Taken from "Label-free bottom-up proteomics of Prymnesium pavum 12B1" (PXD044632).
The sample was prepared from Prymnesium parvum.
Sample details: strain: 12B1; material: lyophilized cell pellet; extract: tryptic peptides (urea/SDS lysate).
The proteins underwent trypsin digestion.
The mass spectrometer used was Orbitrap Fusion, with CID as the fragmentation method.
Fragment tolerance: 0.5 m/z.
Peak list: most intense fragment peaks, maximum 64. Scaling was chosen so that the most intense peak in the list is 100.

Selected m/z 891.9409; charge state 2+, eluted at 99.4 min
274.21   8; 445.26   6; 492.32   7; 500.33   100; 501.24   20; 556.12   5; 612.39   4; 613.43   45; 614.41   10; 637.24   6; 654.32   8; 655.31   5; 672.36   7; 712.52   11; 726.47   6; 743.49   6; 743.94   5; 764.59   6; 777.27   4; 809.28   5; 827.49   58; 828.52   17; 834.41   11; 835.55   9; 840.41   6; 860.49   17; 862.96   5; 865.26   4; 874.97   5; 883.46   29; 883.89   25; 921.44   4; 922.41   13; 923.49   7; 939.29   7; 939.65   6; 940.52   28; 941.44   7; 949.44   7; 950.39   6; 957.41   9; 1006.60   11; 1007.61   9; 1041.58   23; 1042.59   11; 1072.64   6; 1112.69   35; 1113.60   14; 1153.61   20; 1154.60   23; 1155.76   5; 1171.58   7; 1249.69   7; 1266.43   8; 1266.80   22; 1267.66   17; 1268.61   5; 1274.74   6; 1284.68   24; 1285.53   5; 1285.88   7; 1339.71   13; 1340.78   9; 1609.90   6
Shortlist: {"SPIM(ox)GQFGDAGTIGFLR": "90%"}
Modified residues: oxidation on M4; Molecular formula: C79H123N21O24S; Calculated mass: 1781.8771 Da; Precursor mass error: -5.5 ppm; Bond coverage: 5 of 16; Source protein: Chlorophyll a-b binding protein, chloroplastic (AB1Y20_001867, A0AB34J772); Protein's organism: Prymnesium parvum; Precursor neutral mass: 1781.867 Da
Annotated peaks:
m/z 445.26: b4
m/z 492.32: y4
m/z 612.39: b6-H2O
m/z 613.43: b6-NH3
m/z 614.41: b6-NH3 13C
m/z 743.49: y14^2
m/z 777.27: b7
m/z 834.41: b8 or y8
m/z 883.89: parent-NH3^2
m/z 921.44: a9
m/z 1006.60: y10
m/z 1153.61: y11
m/z 1274.74: b13-NH3